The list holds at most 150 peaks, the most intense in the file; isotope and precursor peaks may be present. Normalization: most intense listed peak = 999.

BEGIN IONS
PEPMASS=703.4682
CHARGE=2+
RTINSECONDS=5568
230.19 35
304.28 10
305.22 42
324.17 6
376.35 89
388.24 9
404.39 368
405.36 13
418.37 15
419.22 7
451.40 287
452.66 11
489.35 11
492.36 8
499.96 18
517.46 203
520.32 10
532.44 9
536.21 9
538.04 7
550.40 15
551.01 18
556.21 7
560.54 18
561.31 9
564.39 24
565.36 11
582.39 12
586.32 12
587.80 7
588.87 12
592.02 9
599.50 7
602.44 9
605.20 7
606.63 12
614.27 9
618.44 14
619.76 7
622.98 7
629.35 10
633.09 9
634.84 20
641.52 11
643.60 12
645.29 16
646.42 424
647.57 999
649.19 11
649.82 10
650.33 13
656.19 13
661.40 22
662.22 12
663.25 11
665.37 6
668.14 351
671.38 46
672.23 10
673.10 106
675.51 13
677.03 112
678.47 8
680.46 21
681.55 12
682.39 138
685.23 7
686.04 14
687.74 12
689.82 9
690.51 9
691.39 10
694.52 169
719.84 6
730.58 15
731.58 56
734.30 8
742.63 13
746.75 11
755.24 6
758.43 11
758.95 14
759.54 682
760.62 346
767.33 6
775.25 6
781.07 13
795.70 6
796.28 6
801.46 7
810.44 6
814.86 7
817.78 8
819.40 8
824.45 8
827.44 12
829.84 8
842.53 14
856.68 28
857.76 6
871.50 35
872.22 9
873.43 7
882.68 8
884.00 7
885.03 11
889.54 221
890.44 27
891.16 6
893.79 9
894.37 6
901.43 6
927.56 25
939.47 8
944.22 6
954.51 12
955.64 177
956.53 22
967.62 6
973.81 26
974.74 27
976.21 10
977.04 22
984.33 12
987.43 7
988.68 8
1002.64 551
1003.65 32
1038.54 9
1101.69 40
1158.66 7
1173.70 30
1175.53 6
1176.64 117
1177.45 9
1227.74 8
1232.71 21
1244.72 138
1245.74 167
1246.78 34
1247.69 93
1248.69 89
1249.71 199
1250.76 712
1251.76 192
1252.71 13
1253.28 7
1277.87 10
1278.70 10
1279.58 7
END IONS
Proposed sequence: (tmtpro)-VIELPVK(tmtpro) [highly likely]; or (tmtpro)-VLELPVK(tmtpro) [less likely]
These differ only by I and L, which have the same mass.
Mods: a TMTpro tag on the N-terminus and a TMTpro tag on K7
Monoisotopic mass: 1404.9201 Da
Explained intensity: 55%
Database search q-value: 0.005
Measured neutral mass: 1404.922 Da
Order taken from the database: none
Interpreted peaks (top candidate): 451.40 -> y1, 647.57 -> y3, 760.62 -> y4, 889.54 -> y5, 1002.64 -> y6, 404.39 -> b1, 517.46 -> b2, 646.42 -> b3, 759.54 -> b4, 856.68 -> b5, 955.64 -> b6, 871.50 -> y5-H2O, 376.35 -> a1, 731.58 -> a4, 694.52 -> prec-H2O 2+, 405.36 -> b1 isotope, 857.76 -> b5 isotope, 890.44 -> y5 isotope, 956.53 -> b6 isotope, 1003.65 -> y6 isotope

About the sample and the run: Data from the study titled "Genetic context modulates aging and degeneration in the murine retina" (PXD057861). The sample material stems from Mus musculus. Proteomics part of a multi-omics study of retinal aging across nine genetically diverse mouse strains (C57BL/6J, 129S1/SvImJ, NZO/HlLtJ, WSB/EiJ, CAST/EiJ, PWK/PhJ, NOD/ShiLtJ, A/J, BALB/cJ) at 4, 12 and 18+ months in both sexes. Retinal samples were randomized into TMTpro 16-plex multiplexes with a pooled carrier channel, so each run mixes strains and ages. Sample conditions: material: retina; mixed conditions: nine mouse strains at 4, 12 and 18 months, both sexes, plus pooled carrier channel. The proteins had been digested by trypsin. MS instrument: Orbitrap Eclipse | fragmentation: CID. Fragments were measured at unit resolution, so match them within 0.5 m/z.